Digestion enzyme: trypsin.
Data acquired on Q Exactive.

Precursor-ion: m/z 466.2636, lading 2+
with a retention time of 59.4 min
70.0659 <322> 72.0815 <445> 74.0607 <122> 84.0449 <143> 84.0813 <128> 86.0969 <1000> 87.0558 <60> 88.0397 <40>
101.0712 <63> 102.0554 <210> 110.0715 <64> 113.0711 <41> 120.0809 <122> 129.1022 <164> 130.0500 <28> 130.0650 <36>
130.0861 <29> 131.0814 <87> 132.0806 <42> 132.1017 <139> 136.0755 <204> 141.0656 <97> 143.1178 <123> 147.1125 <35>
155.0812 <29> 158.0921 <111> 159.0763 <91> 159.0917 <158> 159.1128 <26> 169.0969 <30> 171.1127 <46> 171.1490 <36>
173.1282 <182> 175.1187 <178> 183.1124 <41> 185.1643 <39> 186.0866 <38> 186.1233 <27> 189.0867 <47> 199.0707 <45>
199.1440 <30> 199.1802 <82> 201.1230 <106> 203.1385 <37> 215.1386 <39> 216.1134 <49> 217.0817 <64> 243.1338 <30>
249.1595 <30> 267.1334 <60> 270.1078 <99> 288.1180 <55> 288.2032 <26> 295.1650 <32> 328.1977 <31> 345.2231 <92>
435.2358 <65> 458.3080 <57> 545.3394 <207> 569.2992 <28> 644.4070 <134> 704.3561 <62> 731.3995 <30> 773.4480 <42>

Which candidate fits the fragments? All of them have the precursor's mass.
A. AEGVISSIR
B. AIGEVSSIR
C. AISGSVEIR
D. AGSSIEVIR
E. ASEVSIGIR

Pick E, ASEVSIGIR. Number of matched b and y ions: 2 for A, 2 for B, 2 for C, 2 for D and 9 for E.

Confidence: 0.99
Annotation: 86.0969 -> imm(L/I) | 72.0815 -> imm(V) | 102.0554 -> imm(E) | 545.3394 -> y5 | 173.1282 -> internal SI-CO | 175.1187 -> y1 | 84.0449 -> imm(E-H2O) | 644.4070 -> y6 | 143.1178 -> internal IG-CO | 158.0921 -> y1-NH3 | 201.1230 -> internal SI | 270.1078 -> b3-H2O | 141.0656 -> b2-H2O | 345.2231 -> y3 | 159.0763 -> b2 | 131.0814 -> a2 | 217.0817 -> internal SE | 458.3080 -> y4 | 288.1180 -> b3 | 189.0867 -> internal SE-CO | 171.1127 -> internal IG | 199.0707 -> internal SE-H2O | 773.4480 -> y7 | 183.1124 -> internal SI-H2O | 328.1977 -> y3-NH3 | 288.2032 -> y2